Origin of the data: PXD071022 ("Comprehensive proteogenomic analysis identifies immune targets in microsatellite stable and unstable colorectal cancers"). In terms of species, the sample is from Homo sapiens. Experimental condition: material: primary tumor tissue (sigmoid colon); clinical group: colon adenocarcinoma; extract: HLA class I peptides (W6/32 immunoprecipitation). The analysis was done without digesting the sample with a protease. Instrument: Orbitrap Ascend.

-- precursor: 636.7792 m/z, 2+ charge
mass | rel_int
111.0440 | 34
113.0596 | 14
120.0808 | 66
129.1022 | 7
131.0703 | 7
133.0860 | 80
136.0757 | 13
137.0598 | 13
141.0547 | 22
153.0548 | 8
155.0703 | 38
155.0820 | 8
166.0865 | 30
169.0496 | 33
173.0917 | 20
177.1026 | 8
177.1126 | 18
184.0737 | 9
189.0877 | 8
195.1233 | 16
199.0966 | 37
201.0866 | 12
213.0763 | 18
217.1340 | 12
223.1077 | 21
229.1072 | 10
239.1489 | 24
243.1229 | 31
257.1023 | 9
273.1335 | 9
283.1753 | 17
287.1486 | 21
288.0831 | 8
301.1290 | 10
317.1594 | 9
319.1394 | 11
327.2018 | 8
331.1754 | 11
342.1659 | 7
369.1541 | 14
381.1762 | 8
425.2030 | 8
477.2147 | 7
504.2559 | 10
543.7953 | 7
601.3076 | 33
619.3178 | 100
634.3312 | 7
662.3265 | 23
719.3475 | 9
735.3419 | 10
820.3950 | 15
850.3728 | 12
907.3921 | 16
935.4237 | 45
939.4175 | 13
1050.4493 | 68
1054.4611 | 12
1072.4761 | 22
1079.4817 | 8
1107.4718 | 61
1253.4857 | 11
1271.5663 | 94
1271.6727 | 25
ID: AEFRSAGTDDGF
Match confidence: 0.99
PTMs: none
Formula: C54H77N15O21
Calculated mass: 1271.5418 Da
Precursor error: +1.6 ppm
Matched intensity: 33%
Backbone bonds with an ion: 8 of 11
Protein match: Synergin gamma (SYNRG, Q9UMZ2)
Position in protein: 559-570
Species: Homo sapiens
Observed mass: 1271.544 Da
Marked peaks: 120.0808 Imm-F; 166.0865 y1; 173.0917 a2; 201.0866 b2; 223.1077 y2; 288.0831 int(DDG); 504.2559 b4; 634.3312 a6; 662.3265 b6; 719.3475 b7; 820.3950 b8; 907.3921 y9-H2O; 935.4237 b9; 1050.4493 b10; 1054.4611 y10-H2O; 1072.4761 y10; 1079.4817 a11; 1107.4718 b11